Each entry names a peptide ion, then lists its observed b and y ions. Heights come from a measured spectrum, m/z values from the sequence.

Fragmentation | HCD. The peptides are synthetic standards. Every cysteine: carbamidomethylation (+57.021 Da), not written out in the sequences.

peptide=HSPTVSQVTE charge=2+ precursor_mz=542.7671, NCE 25
(148.060,38) y(1)
(225.098,9) b(2)
(249.108,100) y(2)
(261.637,2) b(5)++
(305.153,4) b(6)++
(348.177,6) y(3)
(369.182,14) b(7)++
(418.717,28) b(8)++
(423.199,3) b(4)
(469.241,38) b(9)++
(522.267,23) b(5)
(563.267,5) y(5)
(609.299,4) b(6)
(737.358,68) b(7)
(836.426,97) b(8)
(937.474,14) b(9)

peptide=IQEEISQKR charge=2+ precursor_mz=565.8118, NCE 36
(175.119,15) y(1)
(242.150,25) b(2)
(259.656,1) y(4)++
(303.214,5) y(2)
(316.198,3) y(5)++
(371.193,6) b(3)
(380.719,2) y(6)++
(431.272,5) y(3)
(445.241,2) y(7)++
(509.270,7) y(8)++
(518.305,31) y(4)
(631.389,26) y(5)
(760.431,32) y(6)
(889.474,100) y(7)
(1017.532,11) y(8)

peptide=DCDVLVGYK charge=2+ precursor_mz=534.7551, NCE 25
(147.113,11) y(1)
(276.065,61) b(2)
(310.176,6) y(2)
(339.713,1) y(6)++
(367.198,58) y(3)
(391.092,41) b(3)
(466.266,31) y(4)
(477.242,21) y(8)++
(490.160,21) b(4)
(579.350,49) y(5)
(603.244,13) b(5)
(678.419,29) y(6)
(702.313,6) b(6)
(759.334,2) b(7)
(793.445,100) y(7)
(922.398,1) b(8)
(953.476,1) y(8)

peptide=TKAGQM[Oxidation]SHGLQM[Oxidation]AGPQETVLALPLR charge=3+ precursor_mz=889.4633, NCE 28
(175.119,41) y(1)
(230.150,40) b(2)
(288.203,13) y(2)
(301.187,13) b(3)
(385.256,84) y(3)
(498.340,49) y(4)
(514.253,7) b(10)++
(569.377,65) y(5)
(578.282,27) b(11)++
(618.869,42) y(11)++
(633.302,8) b(6)
(651.800,30) b(12)++
(682.461,100) y(6)
(687.319,36) b(13)++
(715.829,44) b(14)++
(781.529,54) y(7)
(828.385,11) b(16)++
(882.577,93) y(8)
(892.906,20) b(17)++
(943.430,15) b(18)++
(992.964,12) b(19)++
(1011.620,60) y(9)
(1017.544,13) y(19)++
(1027.499,17) b(10)
(1049.506,11) b(20)++
(1085.025,8) b(21)++
(1139.678,9) y(10)
(1155.557,16) b(11)
(1183.601,9) y(22)++
(1219.120,32) y(23)++
(1236.731,67) y(11)
(1293.753,65) y(12)
(1364.790,36) y(13)
(1373.630,11) b(13)
(1430.651,19) b(14)

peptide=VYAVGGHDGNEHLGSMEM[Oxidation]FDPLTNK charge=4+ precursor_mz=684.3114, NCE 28
(147.113,6) y(1)
(261.156,8) y(2)
(263.139,33) b(2)
(286.674,21) y(5)++
(334.176,19) b(3)
(344.187,6) y(6)++
(362.203,15) y(3)
(417.721,2) y(7)++
(433.245,3) b(4)
(475.287,5) y(4)
(490.266,1) b(5)
(491.239,5) y(8)++
(555.760,1) y(9)++
(572.340,100) y(5)
(585.258,7) b(17)+++
(618.773,4) b(12)++
(634.270,8) b(18)+++
(675.315,8) b(13)++
(687.367,25) y(6)
(703.826,3) b(14)++
(721.635,2) b(20)+++
(747.342,11) b(15)++
(749.849,2) y(13)++
(768.000,10) y(21)+++
(799.373,4) b(8)
(801.023,8) y(22)+++
(812.862,9) b(16)++
(824.702,36) y(23)+++
(825.363,25) b(23)+++
(834.436,25) y(7)
(863.378,4) b(24)+++
(877.384,43) b(17)++
(879.057,12) y(24)+++
(950.901,41) b(18)++
(981.471,4) y(8)
(1025.946,2) y(18)++
(1081.949,8) b(20)++
(1099.480,2) b(11)
(1385.608,2) y(12)

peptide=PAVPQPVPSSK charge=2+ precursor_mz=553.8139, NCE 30
(147.113,2) y(1)
(169.097,100) b(2)
(234.145,1) y(2)
(268.166,45) b(3)
(321.177,1) y(3)
(365.218,2) b(4)
(371.708,1) y(7)++
(418.230,35) y(4)
(420.235,32) y(8)++
(469.769,8) y(9)++
(493.277,3) b(5)
(517.298,1) y(5)
(614.351,44) y(6)
(689.398,3) b(7)
(742.409,2) y(7)
(839.462,100) y(8)
(938.531,7) y(9)
(1009.568,5) y(10)

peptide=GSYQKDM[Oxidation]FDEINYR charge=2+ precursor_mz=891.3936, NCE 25
(175.119,17) y(1)
(308.124,21) b(3)
(338.182,20) y(2)
(436.183,37) b(4)
(452.225,44) y(3)
(564.278,14) b(5)
(565.309,24) y(4)
(673.806,43) y(10)++
(679.305,31) b(6)
(694.352,58) y(5)
(737.835,56) y(11)++
(809.379,28) y(6)
(819.367,46) y(12)++
(826.340,13) b(7)
(956.447,41) y(7)
(1088.435,31) b(9)
(1103.483,34) y(8)
(1217.478,14) b(10)
(1218.510,100) y(9)
(1330.562,24) b(11)
(1346.604,36) y(10)
(1444.605,13) b(12)

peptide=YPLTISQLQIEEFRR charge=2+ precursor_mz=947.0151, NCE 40
(175.119,100) y(1)
(261.123,79) b(2)
(331.220,2) y(2)
(374.207,20) b(3)
(475.255,29) b(4)
(478.288,18) y(3)
(588.339,3) b(5)
(607.331,13) y(4)
(609.833,3) y(9)++
(653.349,10) y(10)++
(709.891,8) y(11)++
(736.374,8) y(5)
(760.415,16) y(12)++
(816.957,9) y(13)++
(849.458,7) y(6)
(865.483,35) y(14)++
(977.516,8) y(7)
(1090.600,9) y(8)
(1218.659,6) y(9)
(1305.691,21) y(10)
(1418.775,6) y(11)
(1519.823,6) y(12)
(1632.907,4) y(13)

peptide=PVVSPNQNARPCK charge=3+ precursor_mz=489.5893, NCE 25
(147.113,1) y(1)
(197.128,25) b(2)
(296.197,6) b(3)
(316.171,1) y(5)++
(383.229,3) b(4)
(404.196,3) y(3)
(437.222,1) y(7)++
(480.282,1) b(5)
(494.243,1) y(8)++
(532.286,1) b(10)++
(542.769,40) y(9)++
(560.297,1) y(4)
(586.285,41) y(10)++
(594.325,1) b(6)
(631.334,2) y(5)
(635.820,100) y(11)++
(660.828,1) b(12)++
(685.354,20) y(12)++
(722.383,1) b(7)
(745.377,3) y(6)
(873.436,1) y(7)
(987.479,1) y(8)
(1084.532,1) y(9)
(1171.564,1) y(10)

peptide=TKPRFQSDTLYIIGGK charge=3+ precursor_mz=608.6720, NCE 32
(147.113,7) y(1)
(204.134,8) y(2)
(230.150,13) b(2)
(242.156,1) b(4)++
(244.166,1) y(5)++
(261.156,27) y(3)
(325.697,1) y(6)++
(374.240,21) y(4)
(379.719,1) b(6)++
(423.235,1) b(7)++
(480.749,2) b(8)++
(483.304,1) b(4)
(487.324,9) y(5)
(531.272,2) b(9)++
(587.814,3) b(10)++
(597.822,1) y(11)++
(650.387,12) y(6)
(669.346,2) b(11)++
(671.356,1) y(12)++
(725.888,1) b(12)++
(749.407,1) y(13)++
(758.431,1) b(6)
(763.471,3) y(7)
(797.933,100) y(14)++
(845.463,1) b(7)
(861.981,1) y(15)++
(864.519,4) y(8)
(960.490,2) b(8)
(979.546,1) y(9)
(1061.537,1) b(9)
(1066.578,1) y(10)
(1174.621,1) b(10)
(1194.636,1) y(11)
(1337.685,1) b(11)
(1341.705,1) y(12)
(1450.769,1) b(12)

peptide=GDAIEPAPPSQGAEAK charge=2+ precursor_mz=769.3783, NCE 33
(147.113,2) y(1)
(173.056,2) b(2)
(218.150,5) y(2)
(244.093,35) b(3)
(347.193,1) y(3)
(357.177,9) b(4)
(394.201,2) y(8)++
(418.230,1) y(4)
(442.727,47) y(9)++
(475.251,5) y(5)
(478.246,1) y(10)++
(486.219,5) b(5)
(526.772,3) y(11)++
(583.272,1) b(6)
(603.310,2) y(6)
(654.309,2) b(7)
(690.342,3) y(7)
(751.362,1) b(8)
(787.394,18) y(8)
(884.447,100) y(9)
(955.484,8) y(10)
(1052.537,46) y(11)
(1181.580,6) y(12)

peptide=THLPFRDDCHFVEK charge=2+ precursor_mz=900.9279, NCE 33
(239.114,100) b(2)
(352.198,76) b(3)
(375.224,18) y(3)
(522.292,36) y(4)
(640.285,83) b(10)++
(713.820,44) b(11)++
(763.354,31) b(12)++
(827.875,28) b(13)++
(982.474,25) b(8)
(1279.564,25) b(10)
(1449.658,53) y(11)